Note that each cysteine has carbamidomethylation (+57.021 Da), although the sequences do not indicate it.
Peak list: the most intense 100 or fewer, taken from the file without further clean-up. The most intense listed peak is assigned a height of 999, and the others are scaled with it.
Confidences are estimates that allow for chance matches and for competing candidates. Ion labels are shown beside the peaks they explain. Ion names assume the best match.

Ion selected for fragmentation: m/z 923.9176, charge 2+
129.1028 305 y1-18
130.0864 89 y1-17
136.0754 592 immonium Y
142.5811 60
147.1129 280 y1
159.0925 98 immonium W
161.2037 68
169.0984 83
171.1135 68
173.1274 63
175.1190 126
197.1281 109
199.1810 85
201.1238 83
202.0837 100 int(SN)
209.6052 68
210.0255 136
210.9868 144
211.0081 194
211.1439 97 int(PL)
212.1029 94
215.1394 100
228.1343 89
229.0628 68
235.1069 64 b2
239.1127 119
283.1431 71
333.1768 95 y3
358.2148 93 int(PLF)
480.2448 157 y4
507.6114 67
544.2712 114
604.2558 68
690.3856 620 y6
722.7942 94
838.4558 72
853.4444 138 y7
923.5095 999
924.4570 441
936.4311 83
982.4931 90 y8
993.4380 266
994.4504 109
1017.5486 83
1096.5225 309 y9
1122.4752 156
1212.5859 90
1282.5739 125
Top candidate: FSNSEWNEYPLFADK [secure]
Elemental formula: C86H115N19O27 | Backbone bonds with an ion: 8 of 14 | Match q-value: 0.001 | Precursor neutral mass: 1845.821 Da

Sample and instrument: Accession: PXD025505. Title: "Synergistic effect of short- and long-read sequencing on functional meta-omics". The study compares short-read, long-read and hybrid metagenomic assemblies for gene and protein prediction. For one human fecal sample from a healthy volunteer, metatranscriptomic and metaproteomic data were used to check the metagenome-based protein predictions. The single metaproteomic run is searched against the predicted protein databases. Conditions of this sample: organism: human gut metagenome; material: feces; clinical group: healthy; extract: protein fraction from sequential DNA/RNA/protein extraction, in-gel tryptic digest. Cleaved with trypsin. Source instrument: Q Exactive HF.